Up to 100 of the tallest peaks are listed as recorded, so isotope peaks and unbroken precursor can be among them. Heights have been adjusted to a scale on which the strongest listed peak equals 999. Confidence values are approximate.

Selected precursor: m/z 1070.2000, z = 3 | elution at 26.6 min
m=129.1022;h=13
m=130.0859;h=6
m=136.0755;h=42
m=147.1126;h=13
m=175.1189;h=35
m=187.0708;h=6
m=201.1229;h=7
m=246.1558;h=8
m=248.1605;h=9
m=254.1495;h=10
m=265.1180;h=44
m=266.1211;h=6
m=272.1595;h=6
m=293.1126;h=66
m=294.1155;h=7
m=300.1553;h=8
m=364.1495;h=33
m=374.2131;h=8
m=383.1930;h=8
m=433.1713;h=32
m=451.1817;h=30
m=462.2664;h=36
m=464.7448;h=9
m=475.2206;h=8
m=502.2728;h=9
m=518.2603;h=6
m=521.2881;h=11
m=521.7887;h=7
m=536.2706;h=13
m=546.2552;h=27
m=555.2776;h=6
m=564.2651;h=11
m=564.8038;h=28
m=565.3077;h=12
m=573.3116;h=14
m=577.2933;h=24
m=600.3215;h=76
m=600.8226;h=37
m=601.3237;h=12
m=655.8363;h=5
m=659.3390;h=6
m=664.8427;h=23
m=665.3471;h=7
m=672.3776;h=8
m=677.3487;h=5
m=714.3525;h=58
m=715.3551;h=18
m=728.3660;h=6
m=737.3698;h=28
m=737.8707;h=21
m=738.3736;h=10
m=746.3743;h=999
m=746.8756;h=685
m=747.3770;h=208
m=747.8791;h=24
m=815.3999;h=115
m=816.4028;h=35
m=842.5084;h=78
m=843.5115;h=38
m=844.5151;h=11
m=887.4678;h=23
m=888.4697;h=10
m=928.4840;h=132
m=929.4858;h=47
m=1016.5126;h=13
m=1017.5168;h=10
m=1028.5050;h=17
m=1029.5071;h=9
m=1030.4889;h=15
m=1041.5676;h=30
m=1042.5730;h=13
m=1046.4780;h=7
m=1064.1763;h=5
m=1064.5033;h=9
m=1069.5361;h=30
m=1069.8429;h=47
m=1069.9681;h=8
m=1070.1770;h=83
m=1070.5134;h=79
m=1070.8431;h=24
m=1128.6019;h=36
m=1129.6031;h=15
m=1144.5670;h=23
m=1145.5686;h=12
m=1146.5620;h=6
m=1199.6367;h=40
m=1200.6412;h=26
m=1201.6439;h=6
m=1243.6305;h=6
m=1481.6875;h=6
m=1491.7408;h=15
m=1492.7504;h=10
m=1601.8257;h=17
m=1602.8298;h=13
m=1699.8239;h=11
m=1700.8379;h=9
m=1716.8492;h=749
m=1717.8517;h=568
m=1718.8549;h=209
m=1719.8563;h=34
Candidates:
#1 M(+15.99)QGYMKHATKTAKDALSSVQESQVAQQAR, low
#2 MQGYM(+15.99)KHATKTAKDALSSVQESQVAQQAR, very low
Species: Homo sapiens
Peak labels for the leading candidate:
| m/z | ion |
|---|---|
| 175.1189 | y1 |
| 246.1558 | y2 |
| 374.2131 | y3 |
| 502.2728 | y4 |
| 573.3116 | y5 |
| 672.3776 | y6 |
| 887.4678 | y8 |
| 1016.5126 | y9 |
| 1144.5670 | y10 |
| 1243.6305 | y11 |
| 1601.8257 | y15 |
| 1716.8492 | y16 |
| 1699.8239 | y16-17 |
| 254.1495 | internal-ALS-18 |
| 272.1595 | internal-ALS |
| 300.1553 | internal-DAL |
| 136.0755 | immonium Y |
| 888.4697 | y8 iso1 |
| 1017.5168 | y9 iso1 |
| 1145.5686 | y10 iso1 |
| 1146.5620 | y10 iso2 |
| 1602.8298 | y15 iso1 |
| 1700.8379 | y16-17 iso1 |
| 1717.8517 | y16 iso1 |
| 1718.8549 | y16 iso2 |
| 1719.8563 | y16 iso3 |

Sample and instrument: Source organism: Homo sapiens. Sample details: material: blood plasma; clinical group: obesity; extract: undepleted plasma digest. These are HCD spectra.